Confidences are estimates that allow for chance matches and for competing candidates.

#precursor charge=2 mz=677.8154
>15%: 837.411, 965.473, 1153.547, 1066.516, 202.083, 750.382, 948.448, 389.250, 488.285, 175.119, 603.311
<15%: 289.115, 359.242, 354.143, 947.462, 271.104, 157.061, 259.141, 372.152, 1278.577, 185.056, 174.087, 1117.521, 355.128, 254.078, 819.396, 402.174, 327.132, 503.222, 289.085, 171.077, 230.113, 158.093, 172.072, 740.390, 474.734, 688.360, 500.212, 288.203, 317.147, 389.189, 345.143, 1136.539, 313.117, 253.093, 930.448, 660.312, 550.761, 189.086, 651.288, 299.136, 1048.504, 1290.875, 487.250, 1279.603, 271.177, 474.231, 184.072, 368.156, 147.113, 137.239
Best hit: SNSTQSFDEALR
Posterior probability: 0.99
Elemental formula: C55H87N17O23 | Bonds covered: 10 of 11 | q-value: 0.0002
Fragment ions: 175.119 y1, 288.203 y2, 359.242 y3, 488.285 y4, 603.311 y5, 750.382 y6, 837.411 y7, 965.473 y8, 1066.516 y9, 1153.547 y10, 202.083 b2, 289.115 b3, 158.093 y1-17, 271.177 y2-17, 819.396 y7-18, 947.462 y8-18, 948.448 y8-17, 474.231 y8-18^2+, 1048.504 y9-18, 184.072 b2-18, 185.056 b2-17, 271.104 b3-18, 372.152 b4-18, 500.212 b5-18, 174.087 a2, 171.077 int(ST-18), 189.086 int(ST), 230.113 int(TQ), 299.136 int(STQ-18), 317.147 int(STQ)

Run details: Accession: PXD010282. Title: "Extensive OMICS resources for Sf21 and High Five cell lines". Species listed for the study: Spodoptera frugiperda and Trichoplusia ni. Sample conditions: strain: High Five; material: cells; extract: tryptic peptides, high pH reversed-phase prefractionated; method: MaxQuant Andromeda peak list, HCD FTMS. Cleavage enzyme: trypsin. Note that fragments of known charge are reported as if singly charged.